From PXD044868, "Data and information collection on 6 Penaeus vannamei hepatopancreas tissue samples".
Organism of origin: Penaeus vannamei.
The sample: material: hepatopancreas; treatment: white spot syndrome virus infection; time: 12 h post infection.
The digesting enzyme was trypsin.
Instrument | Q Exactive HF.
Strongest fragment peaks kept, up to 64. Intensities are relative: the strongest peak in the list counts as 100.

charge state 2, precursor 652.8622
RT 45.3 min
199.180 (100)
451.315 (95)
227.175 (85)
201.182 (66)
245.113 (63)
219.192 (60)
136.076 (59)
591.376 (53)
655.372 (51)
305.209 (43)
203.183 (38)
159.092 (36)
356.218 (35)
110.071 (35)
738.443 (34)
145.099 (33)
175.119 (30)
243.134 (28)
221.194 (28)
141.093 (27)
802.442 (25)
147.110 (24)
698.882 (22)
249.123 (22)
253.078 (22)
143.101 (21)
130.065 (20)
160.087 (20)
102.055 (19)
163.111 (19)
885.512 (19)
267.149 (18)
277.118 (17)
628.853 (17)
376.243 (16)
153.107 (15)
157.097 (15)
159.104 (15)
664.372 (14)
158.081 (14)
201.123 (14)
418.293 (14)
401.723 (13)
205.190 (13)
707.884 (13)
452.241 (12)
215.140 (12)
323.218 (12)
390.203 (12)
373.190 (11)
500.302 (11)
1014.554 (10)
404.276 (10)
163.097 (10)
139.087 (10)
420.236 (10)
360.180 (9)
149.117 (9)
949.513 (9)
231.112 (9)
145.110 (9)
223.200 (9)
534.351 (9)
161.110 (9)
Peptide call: ILEFFGM[Oxidation]K[iTRAQ8plex] (0.99)
PTMs: oxidation on M7 and an iTRAQ 8-plex tag on K8
Chemical formula: C55[13C]7H97N12[15N]O15S
Mass error: -4.2 ppm
Backbone bonds with an ion: 5 of 7
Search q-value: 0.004
Observed mass: 1303.710 Da
Order not shown by the fragments: G6-M7
Ions assigned:
102.055	imm. E
199.180	a2
227.175	b2
356.218	b3
390.203	int LEF
401.723	y4(2+)
451.315	y1
534.351	y2-CH4SO
591.376	y3-CH4SO
655.372	y3
738.443	y4-CH4SO
802.442	y4
885.512	y5-CH4SO
949.513	y5
1014.554	y6-CH4SO